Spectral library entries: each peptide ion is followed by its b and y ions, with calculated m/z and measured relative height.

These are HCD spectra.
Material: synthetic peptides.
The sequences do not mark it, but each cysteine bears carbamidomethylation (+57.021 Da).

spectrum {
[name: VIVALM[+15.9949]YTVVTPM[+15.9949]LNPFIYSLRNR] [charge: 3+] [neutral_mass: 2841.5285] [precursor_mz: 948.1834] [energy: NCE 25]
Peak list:
175.119 13 "y1"
213.160 52 "b2"
312.228 33 "b3"
383.265 46 "b4"
496.349 17 "b5"
643.385 14 "b6"
818.935 35 "y13++"
869.459 51 "y14++"
918.993 100 "y15++"
968.527 25 "y16++"
1019.051 35 "y17++"
1100.583 56 "y18++"
1174.100 75 "y19++"
1230.643 33 "y20++"
1266.161 38 "y21++"
}

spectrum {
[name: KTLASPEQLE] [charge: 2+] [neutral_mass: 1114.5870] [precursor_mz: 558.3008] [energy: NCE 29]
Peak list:
148.060 100 "y1"
230.150 2 "b2"
261.145 14 "y2"
364.203 2 "b7++"
414.271 3 "b4"
428.232 5 "b8++"
484.774 6 "b9++"
501.303 5 "b5"
615.298 3 "y5"
727.398 4 "b7"
855.457 22 "b8"
968.541 7 "b9"
987.499 2 "y9"
}

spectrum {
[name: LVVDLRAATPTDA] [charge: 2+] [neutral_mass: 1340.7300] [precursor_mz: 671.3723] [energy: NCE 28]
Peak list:
205.082 20 "y2"
213.160 58 "b2"
306.130 7 "y3"
312.228 5 "b3"
403.182 100 "y4"
419.761 1 "b8++"
427.255 4 "b4"
470.285 2 "b9++"
504.230 27 "y5"
518.811 2 "b10++"
540.339 1 "b5"
565.296 1 "y11++"
569.335 2 "b11++"
575.267 1 "y6"
614.830 1 "y12++"
626.848 2 "b12++"
646.304 1 "y7"
696.440 5 "b6"
767.477 3 "b7"
802.405 6 "y8"
838.515 28 "b8"
915.489 9 "y9"
939.562 75 "b9"
1030.516 15 "y10"
1129.585 35 "y11"
1137.663 9 "b11"
1228.653 2 "y12"
1252.690 1 "b12"
}

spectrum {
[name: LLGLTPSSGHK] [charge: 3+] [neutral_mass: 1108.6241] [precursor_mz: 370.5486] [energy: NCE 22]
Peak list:
147.113 21 "y1"
227.175 38 "b2"
284.197 16 "b3"
306.659 46 "y6++"
357.182 48 "y7++"
442.235 61 "y9++"
498.777 37 "y10++"
515.257 11 "y5"
612.310 100 "y6"
713.358 31 "y7"
}

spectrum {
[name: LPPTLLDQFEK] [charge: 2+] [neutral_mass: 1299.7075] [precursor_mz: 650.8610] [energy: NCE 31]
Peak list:
147.113 4 "y1"
211.144 17 "b2"
276.155 1 "y2"
308.197 1 "b3"
409.245 2 "b4"
423.224 2 "y3"
522.329 2 "b5"
545.793 15 "y9++"
551.282 7 "y4"
594.319 100 "y10++"
635.413 1 "b6"
666.309 5 "y5"
779.393 7 "y6"
892.477 7 "y7"
993.525 8 "y8"
1090.578 70 "y9"
1187.631 2 "y10"
}

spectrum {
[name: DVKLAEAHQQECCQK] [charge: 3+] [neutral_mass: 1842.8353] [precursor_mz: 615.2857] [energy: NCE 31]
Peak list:
147.113 7 "y1"
215.103 6 "b2"
275.171 3 "y2"
343.198 3 "b3"
432.732 5 "b8++"
435.202 8 "y3"
456.282 11 "b4"
490.700 2 "y7++"
496.762 4 "b9++"
527.319 2 "b5"
559.229 15 "y8++"
560.791 2 "b10++"
594.748 20 "y9++"
595.233 20 "y4"
625.312 4 "b11++"
656.361 3 "b6"
659.269 10 "y10++"
694.788 62 "y11++"
705.328 3 "b12++"
724.275 12 "y5"
727.398 5 "b7"
751.330 100 "y12++"
785.343 1 "b13++"
815.377 47 "y13++"
852.334 16 "y6"
864.457 5 "b8"
980.392 19 "y7"
992.516 1 "b9"
1117.451 5 "y8"
1188.488 2 "y9"
1317.531 1 "y10"
}

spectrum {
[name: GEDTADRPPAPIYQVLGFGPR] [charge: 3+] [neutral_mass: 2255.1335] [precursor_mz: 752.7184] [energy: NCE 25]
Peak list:
175.119 2 "y1"
187.071 24 "b2"
272.172 7 "y2"
302.098 15 "b3"
323.687 1 "y6++"
329.193 22 "y3"
373.221 1 "y7++"
403.146 17 "b4"
421.686 3 "b8++"
437.251 5 "y8++"
470.212 3 "b9++"
474.183 10 "b5"
476.262 16 "y4"
505.731 11 "b10++"
518.782 13 "y9++"
533.283 91 "y5"
554.257 31 "b11++"
589.210 3 "b6"
610.799 27 "b12++"
623.851 41 "y11++"
646.367 100 "y6"
692.331 25 "b13++"
745.311 10 "b7"
745.436 50 "y7"
756.360 45 "b14++"
805.894 42 "b15++"
834.473 12 "y15++"
862.436 13 "b16++"
873.494 36 "y8"
890.947 6 "b17++"
891.986 29 "y16++"
927.505 34 "y17++"
964.481 2 "b18++"
978.029 19 "y18++"
1010.454 47 "b10"
1035.542 38 "y19++"
1036.557 59 "y9"
1149.641 5 "y10"
1220.591 22 "b12"
1246.694 8 "y11"
1383.654 7 "b13"
1511.713 2 "b14"
}

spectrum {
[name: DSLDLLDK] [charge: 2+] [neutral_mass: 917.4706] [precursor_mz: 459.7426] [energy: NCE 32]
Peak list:
147.113 22 "y1"
203.066 38 "b2"
244.658 1 "y4++"
262.140 69 "y2"
316.150 7 "b3"
358.713 2 "y6++"
375.224 38 "y3"
402.229 1 "y7++"
431.177 6 "b4"
488.308 40 "y4"
544.261 1 "b5"
603.335 100 "y5"
657.345 1 "b6"
716.419 52 "y6"
803.451 5 "y7"
}

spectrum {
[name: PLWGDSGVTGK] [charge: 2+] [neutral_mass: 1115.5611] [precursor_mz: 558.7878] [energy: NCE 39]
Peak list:
147.113 56 "y1"
204.134 48 "y2"
211.144 90 "b2"
305.182 100 "y3"
397.223 7 "b3"
404.250 14 "y4"
454.245 5 "b4"
461.272 19 "y5"
548.304 48 "y6"
663.331 18 "y7"
713.325 5 "b7"
720.352 64 "y8"
906.432 71 "y9"
1019.516 15 "y10"
}